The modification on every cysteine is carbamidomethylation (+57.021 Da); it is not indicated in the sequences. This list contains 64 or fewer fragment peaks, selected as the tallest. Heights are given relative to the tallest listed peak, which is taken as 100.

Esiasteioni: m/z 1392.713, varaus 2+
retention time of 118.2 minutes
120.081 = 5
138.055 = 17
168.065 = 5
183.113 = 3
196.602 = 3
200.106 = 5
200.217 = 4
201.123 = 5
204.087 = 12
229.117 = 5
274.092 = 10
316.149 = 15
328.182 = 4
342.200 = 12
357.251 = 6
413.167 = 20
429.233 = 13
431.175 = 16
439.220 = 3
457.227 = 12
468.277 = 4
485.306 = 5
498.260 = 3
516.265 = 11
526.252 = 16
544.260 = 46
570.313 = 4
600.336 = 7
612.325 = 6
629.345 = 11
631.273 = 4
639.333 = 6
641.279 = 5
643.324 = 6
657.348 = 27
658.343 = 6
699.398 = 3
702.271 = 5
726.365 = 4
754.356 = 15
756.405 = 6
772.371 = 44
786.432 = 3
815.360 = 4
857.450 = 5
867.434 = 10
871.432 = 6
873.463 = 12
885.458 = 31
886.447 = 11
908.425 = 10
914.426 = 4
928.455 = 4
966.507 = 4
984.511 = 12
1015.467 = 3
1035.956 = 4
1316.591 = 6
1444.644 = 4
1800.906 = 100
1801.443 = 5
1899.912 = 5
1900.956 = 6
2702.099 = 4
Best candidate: N(+0.98)LSDLIDLVPSLCEDLLSSVDQPLK
Reliability: near certain
Mods: deamidation on N1
Bond coverage: 14 of 24
Measured neutral mass: 2783.411 Da
Fragment matches:
  201.123 a(2)
  229.117 b(2)
  316.149 b(3)
  342.200 int. DLI
  357.251 y(3)
  413.167 b(4)-H2O
  429.233 int. LSDL
  431.175 b(4)
  457.227 int. DLID
  468.277 y(4)-NH3
  485.306 y(4)
  516.265 a(5)
  526.252 b(5)-H2O
  544.260 b(5)
  600.336 y(5)
  629.345 a(6)
  639.333 b(6)-H2O
  657.348 b(6)
  699.398 y(6)
  702.271 int. PSLCED
  754.356 b(7)-H2O
  772.371 b(7)
  786.432 y(7)
  867.434 b(8)-H2O
  873.463 y(8)
  885.458 b(8)
  966.507 b(9)-H2O
  984.511 b(9)
  1800.906 y(16)

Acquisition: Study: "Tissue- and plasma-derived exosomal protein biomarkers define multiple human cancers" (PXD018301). Species listed for the study: Homo sapiens and Mus musculus. Sample conditions: strain: 4T1 (breast cancer cell line); material: exosomes from cell culture supernatant; extract: sequential ultracentrifugation, tryptic digest. Protease for the digest: trypsin. Fragmentation technique: HCD.